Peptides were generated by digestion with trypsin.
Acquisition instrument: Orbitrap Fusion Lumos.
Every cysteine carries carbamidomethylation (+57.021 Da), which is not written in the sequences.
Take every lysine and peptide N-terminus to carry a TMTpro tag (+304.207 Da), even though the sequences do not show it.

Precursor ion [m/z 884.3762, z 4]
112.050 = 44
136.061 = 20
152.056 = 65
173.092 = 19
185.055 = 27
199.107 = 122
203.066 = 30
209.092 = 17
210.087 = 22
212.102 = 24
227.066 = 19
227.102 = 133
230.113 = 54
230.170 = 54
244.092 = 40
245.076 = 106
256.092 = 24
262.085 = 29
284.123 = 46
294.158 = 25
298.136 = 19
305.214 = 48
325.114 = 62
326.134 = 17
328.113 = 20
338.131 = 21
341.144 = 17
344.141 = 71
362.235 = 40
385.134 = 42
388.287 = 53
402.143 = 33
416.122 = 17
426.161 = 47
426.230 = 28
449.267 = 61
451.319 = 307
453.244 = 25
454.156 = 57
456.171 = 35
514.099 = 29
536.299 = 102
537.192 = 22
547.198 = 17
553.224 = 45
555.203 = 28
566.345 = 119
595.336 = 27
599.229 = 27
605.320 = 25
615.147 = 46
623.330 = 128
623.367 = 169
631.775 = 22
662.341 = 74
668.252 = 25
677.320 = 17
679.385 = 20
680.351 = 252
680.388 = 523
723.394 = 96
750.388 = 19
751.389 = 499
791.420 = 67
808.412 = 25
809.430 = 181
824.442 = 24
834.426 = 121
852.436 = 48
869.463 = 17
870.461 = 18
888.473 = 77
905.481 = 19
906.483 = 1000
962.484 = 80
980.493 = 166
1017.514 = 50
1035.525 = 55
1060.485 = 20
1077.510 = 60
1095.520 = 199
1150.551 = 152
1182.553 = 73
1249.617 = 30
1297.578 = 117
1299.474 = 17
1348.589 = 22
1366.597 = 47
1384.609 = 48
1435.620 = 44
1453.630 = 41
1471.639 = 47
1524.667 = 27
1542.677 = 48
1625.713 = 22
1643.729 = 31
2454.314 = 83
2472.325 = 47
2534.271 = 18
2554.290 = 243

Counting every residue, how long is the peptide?
Number of residues: 29.

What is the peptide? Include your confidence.
GSSSGATQDSDSSATCS[Phospho]ADEVDEPEGGDK [probable, 90%] or GSSSGATQDSDSSAT[Phospho]CSADEVDEPEGGDK [outside chance, 5%]

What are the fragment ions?
y1	451.319
y2	566.345
y3	623.367
y4	680.388
y5	809.430
y6	906.483
y7	1035.525
y8	1150.551
y9	1249.617
b1	362.235
b2	449.267
b3	536.299
b4	623.330
b5	680.351
b6	751.389
b7	852.436
b8	980.493
b9	1095.520
b10	1182.553
b11	1297.578
b12	1384.609
b13	1471.639
b14	1542.677
b15	1643.729
y5-H2O	791.420
y6-H2O	888.473
y7-H2O	1017.514
b4-H2O	605.320
b5-H2O	662.341
b7-H2O	834.426
b8-H2O	962.484
b9-H2O	1077.510
b12-H2O	1366.597
b13-H2O	1453.630
b14-H2O	1524.667
b15-H2O	1625.713
a4	595.336
a6	723.394
a7	824.442
int. AT	173.092
int. DS-H2O	185.055
int. EP-CO	199.107
int. DS	203.066
int. EP-H2O	209.092
int. TQ-H2O	212.102
int. DE-H2O	227.066
int. EP	227.102
int. TQ	230.113
int. QD	244.092
int. DE	245.076
int. TC	262.085
int. PEG	284.123
int. PEGG	341.144
int. PEGGD	456.171
int. CS[Phospho]AD	514.099
whole tag	305.214

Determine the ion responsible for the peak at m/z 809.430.
m/z: 809.430 | Ion: y5 | Description: the last 5 residues (EGGDK), charge 1+

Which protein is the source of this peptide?
Nuclear receptor corepressor 2 (Ncor2, Q9WU42), residues 905 to 933.